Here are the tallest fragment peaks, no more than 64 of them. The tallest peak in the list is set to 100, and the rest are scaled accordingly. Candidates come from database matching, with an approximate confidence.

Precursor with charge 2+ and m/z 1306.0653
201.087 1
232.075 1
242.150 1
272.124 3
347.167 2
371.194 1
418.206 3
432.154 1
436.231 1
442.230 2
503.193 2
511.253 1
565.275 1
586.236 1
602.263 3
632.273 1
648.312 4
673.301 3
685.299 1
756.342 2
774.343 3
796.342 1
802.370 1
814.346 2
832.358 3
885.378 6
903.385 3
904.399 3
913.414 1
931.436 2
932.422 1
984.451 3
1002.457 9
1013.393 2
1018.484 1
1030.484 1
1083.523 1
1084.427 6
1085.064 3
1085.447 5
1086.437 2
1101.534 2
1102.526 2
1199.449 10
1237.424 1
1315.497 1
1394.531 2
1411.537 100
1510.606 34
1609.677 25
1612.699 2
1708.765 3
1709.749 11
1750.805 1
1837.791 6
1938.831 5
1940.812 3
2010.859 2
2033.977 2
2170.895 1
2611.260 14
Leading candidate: AVAEAC[+57.0215]ATEVVVPDDAGC[+57.0215]C[+57.0215]AFAGDR
Conf.: 99%
PTMs: carbamidomethylation on C6, carbamidomethylation on C18 and carbamidomethylation on C19; Monoisotopic mass: 2610.1149 Da; Error: +0.4 ppm; Bond coverage: 17 of 24; From protein: D-lactate dehydrogenase (cytochrome) (SRIMR7_04535, A0ABY3YUR1); Position in protein: 899-923; Protein's organism: Streptomyces rimosus; Measured neutral mass: 2610.116 Da
Explained peaks:
201.087	internal AE
232.075	internal AC[+57.0215]
242.150	b3
272.124	internal AEA
347.167	y3
371.194	b4
418.206	y4
432.154	internal AEAC[+57.0215]
442.230	b5
565.275	y5
602.263	b6
673.301	b7
756.342	b8-H2O
774.343	b8
796.342	y7
885.378	b9-H2O
903.385	b9
984.451	b10-H2O
1002.457	b10
1013.393	y9
1083.523	b11-H2O
1084.427	y10
1085.447	y20^2+
1101.534	b11
1199.449	y11
1394.531	y13-NH3
1411.537	y13
1510.606	y14
1609.677	y15
1708.765	y16
1837.791	y17
1938.831	y18

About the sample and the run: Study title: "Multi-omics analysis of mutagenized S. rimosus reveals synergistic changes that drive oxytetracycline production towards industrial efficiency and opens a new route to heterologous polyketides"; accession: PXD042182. Species: Streptomyces rimosus subsp. rimosus. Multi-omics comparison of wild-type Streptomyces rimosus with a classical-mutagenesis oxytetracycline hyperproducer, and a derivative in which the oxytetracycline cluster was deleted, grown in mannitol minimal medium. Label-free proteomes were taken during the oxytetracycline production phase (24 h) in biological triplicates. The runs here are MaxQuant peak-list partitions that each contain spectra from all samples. Experimental condition: material: cells. The enzyme used for digestion was trypsin. Recorded on Q Exactive HF. Peaks come from MaxQuant's processed lists, in which most multiply charged fragments are given as 1+.